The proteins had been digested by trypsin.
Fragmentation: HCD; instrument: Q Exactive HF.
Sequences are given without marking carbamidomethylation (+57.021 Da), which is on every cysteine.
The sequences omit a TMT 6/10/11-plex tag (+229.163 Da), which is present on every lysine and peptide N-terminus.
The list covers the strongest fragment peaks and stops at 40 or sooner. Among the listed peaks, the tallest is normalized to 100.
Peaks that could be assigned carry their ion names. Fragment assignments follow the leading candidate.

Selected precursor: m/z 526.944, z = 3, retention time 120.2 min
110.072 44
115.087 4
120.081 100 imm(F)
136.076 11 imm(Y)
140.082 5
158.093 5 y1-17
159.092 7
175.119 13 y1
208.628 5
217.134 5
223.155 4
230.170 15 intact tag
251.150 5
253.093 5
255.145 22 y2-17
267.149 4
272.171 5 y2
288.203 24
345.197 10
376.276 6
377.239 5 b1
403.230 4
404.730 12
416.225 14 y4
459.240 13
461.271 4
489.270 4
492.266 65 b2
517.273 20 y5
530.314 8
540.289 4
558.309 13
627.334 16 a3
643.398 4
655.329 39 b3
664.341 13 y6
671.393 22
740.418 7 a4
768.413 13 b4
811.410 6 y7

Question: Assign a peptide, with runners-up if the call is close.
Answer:
* FDYIFFTGSPR [secure]

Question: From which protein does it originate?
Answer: Aldehyde dehydrogenase family 3 member B1 (ALDH3B1, P43353), residues 181 to 191.

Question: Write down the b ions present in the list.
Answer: b1, b2, b3 and b4.

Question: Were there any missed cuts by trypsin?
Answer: Zero missed sites.